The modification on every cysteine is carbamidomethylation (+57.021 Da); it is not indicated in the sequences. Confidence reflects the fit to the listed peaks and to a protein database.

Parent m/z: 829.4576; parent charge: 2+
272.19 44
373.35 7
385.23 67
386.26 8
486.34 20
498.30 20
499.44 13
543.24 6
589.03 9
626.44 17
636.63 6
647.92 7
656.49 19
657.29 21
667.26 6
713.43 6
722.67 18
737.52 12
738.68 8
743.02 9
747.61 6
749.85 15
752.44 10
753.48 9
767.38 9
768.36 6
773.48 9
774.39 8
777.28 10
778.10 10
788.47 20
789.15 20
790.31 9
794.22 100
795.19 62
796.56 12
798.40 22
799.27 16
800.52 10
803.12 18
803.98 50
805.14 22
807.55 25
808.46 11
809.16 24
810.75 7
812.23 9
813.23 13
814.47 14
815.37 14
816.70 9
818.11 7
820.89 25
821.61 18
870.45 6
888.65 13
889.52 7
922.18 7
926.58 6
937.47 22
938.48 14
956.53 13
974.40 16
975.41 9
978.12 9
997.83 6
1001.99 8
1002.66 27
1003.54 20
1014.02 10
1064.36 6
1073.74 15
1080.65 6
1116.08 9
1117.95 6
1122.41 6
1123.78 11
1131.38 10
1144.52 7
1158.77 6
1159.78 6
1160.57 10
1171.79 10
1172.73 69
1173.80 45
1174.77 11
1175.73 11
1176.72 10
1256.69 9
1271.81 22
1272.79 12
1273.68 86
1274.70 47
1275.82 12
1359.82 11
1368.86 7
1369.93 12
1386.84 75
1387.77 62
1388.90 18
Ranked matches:
1. IAAMVGLNDFQILPR - secure
Modified residues: none; Error: -0.9 ppm; Matched intensity: 43%; Bond coverage: 11 of 14; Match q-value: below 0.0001
What each peak is:
- y2, 272.19
- y3, 385.23
- y4, 498.30
- y5, 626.44
- y6, 773.48
- y7, 888.65
- y8, 1002.66
- y10, 1172.73
- y11, 1271.81
- y11++, 636.63
- y13++, 737.52
- b5, 486.34
- b6, 543.24
- b7, 656.49
- b11, 1160.57
- b12, 1273.68
- b13, 1386.84
- y7-H2O, 870.45
- b8-H2O, 752.44
- b12-NH3, 1256.69
- b13-H2O, 1368.86
- y3 isotope, 386.26
- y7 isotope, 889.52
- y8 isotope, 1003.54
- y10 isotope, 1173.80
- y11 isotope, 1272.79
- b12 isotope, 1274.70
- b13 isotope, 1387.77

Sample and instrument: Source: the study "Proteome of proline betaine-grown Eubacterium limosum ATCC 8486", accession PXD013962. In terms of species, the sample is from Eubacterium limosum. Experimental condition: strain: ATCC 8486; material: cells; medium: defined medium with 50 mM proline betaine; treatment: growth substrate proline betaine. The protein sample was treated with trypsin for digestion. Data were collected on Orbitrap Fusion. The fragment scans are low resolution (about ±0.5 m/z).